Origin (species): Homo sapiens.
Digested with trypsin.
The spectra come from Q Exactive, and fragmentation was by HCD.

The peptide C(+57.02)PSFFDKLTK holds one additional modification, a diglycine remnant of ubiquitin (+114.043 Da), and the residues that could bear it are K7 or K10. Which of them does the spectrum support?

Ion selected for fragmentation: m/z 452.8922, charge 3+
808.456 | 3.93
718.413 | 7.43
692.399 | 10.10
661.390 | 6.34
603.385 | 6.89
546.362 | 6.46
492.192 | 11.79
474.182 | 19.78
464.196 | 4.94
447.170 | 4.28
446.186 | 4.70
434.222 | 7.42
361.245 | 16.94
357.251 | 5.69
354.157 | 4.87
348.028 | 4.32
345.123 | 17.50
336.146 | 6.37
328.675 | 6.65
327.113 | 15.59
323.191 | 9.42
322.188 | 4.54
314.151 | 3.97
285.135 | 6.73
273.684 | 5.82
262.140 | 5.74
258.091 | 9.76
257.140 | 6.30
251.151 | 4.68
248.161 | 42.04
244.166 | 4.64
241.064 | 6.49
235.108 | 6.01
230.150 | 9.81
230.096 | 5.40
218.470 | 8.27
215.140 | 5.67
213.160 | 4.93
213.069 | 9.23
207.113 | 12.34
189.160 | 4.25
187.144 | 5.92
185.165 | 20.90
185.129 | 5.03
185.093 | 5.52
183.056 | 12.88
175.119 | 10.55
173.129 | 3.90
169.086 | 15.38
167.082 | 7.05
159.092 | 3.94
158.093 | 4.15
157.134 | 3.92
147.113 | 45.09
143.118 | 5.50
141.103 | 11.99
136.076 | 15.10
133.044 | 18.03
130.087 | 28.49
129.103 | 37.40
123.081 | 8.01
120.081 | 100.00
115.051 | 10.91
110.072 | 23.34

The site that agrees with y1 at 147.113, y2 at 248.161 and y3 at 361.245 is K7 and not K10. The modified residue is K7: C(+57.02)PSFFDK(+114.04)LTK.

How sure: confident
Ion assignments: 120.081 = imm. F; 129.103 = y1-H2O; 130.087 = y1-NH3; 133.044 = a1; 147.113 = y1; 167.082 = PS-H2O internal; 185.093 = PS internal; 187.144 = LT-CO internal; 207.113 = SF-CO internal; 215.140 = LT internal; 230.096 = a2; 230.150 = y2-H2O; 235.108 = SF internal; 248.161 = y2; 258.091 = b2; 327.113 = b3-H2O; 345.123 = b3; 361.245 = y3; 464.196 = a4; 474.182 = b4-H2O; 492.192 = b4; 603.385 = y4; 718.413 = y5